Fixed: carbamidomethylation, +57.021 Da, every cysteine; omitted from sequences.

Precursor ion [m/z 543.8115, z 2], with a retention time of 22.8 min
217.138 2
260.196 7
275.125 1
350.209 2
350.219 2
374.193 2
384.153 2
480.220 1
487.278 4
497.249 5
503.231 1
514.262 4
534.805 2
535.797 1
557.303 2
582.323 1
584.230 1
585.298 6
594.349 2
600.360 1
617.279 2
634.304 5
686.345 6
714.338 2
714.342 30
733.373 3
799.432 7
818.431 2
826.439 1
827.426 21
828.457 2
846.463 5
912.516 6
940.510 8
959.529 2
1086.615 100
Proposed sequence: IRDEAEILK
Confidence in the match: 0.99
Also possible: none found
Theoretical neutral mass: 1085.6081 Da | Mass error: +0.3 ppm | Backbone bonds with an ion: 5 of 8 | Protein: histidine kinase (CCNA_01352, A0A0H3C728) | Residues: 178-186 | Organism: Caulobacter vibrioides | Neutral mass: 1085.608 Da
Fragment assignments: 260.20 -> y2 | 514.26 -> b4 | 534.81 -> parent-H2O++ | 557.30 -> a5 | 585.30 -> b5 | 686.35 -> a6 | 714.34 -> b6 | 799.43 -> a7 | 827.43 -> b7 | 912.52 -> a8 | 940.51 -> b8 | 1086.62 -> parent

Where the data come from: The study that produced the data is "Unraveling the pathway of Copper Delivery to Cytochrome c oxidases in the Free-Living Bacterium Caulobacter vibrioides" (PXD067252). Source species: Caulobacter vibrioides NA1000. Experimental condition: strain: NA1000; material: whole cells. Proteins were subjected to digestion with trypsin. Recorded on timsTOF Pro.